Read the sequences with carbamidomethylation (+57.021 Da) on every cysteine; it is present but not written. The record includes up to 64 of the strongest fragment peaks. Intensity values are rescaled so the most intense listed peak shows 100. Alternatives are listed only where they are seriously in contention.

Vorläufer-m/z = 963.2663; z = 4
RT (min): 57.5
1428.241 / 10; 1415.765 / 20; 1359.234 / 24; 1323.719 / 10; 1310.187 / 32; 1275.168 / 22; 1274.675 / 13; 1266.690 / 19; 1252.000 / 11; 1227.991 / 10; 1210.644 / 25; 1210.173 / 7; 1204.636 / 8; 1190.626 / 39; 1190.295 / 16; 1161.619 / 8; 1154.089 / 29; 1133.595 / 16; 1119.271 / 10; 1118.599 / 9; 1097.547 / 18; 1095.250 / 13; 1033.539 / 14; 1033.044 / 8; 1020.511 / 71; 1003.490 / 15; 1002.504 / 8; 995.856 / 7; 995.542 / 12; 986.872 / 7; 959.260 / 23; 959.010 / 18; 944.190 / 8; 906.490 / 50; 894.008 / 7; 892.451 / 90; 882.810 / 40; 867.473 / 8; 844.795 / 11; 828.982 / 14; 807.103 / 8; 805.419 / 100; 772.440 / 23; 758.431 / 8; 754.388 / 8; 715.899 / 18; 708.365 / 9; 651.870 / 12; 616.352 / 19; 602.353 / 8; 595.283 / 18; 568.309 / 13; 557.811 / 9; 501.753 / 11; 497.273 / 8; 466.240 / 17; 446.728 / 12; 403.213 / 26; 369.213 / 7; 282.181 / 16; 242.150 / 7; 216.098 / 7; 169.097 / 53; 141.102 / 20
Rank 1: PAISQAWIKHVAQILESQRDFLNALQSPIEYQR
Match probability: 99%
PTMs: none
Theoretical neutral mass: 3849.0326 Da
Mass error: +0.9 ppm
Matched intensity: 88%
Cleavages seen: 23 of 32
From protein: Rho guanine nucleotide exchange factor 25 (ARHGEF25, Q86VW2)
Protein positions: 451-483
Residues whose order the peaks leave open: P1-A2, H10-V11, E16-F21, Y31-R33
Interpreted peaks: {"y3": 466.240, "y4": 595.283, "y5": 708.365, "y6": 805.419, "y6(2+)": 403.213, "y7": 892.451, "y7(2+)": 446.728, "y8": 1020.511, "y9": 1133.595, "y10": 1204.636, "y18(2+)": 1097.547, "y19(2+)": 1154.089, "y20(2+)": 1210.644, "y22(2+)": 1310.187, "y24(2+)": 1428.241, "y28(3+)": 1118.599, "y30(3+)": 1190.295, "y31(3+)": 1227.991, "b2": 169.097, "b3": 282.181, "b4": 369.213, "b5": 497.273, "b6": 568.309, "b7": 754.388, "b8": 867.473, "b11(2+)": 616.352, "b12(2+)": 651.870, "b13(2+)": 715.899, "b14(2+)": 772.440, "b15(2+)": 828.982, "b21(3+)": 807.103, "b22(2+)": 1266.690, "b22(3+)": 844.795, "b23(2+)": 1323.719, "b23(3+)": 882.810, "b24(2+)": 1359.234, "b24(3+)": 906.490, "b25(2+)": 1415.765, "b25(3+)": 944.190, "b26(3+)": 986.872, "y8-18": 1002.504, "y8-17": 1003.490, "y8-18(2+)": 501.753, "b10-18(2+)": 557.811, "a2": 141.102, "prec-17(4+)": 959.010, "internal SQ": 216.098, "internal QI": 242.150, "prec-17(4+) iso1": 959.260, "y30(3+) iso1": 1190.626}

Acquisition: Sample origin: Homo sapiens. For these spectra the fragmentation method was HCD.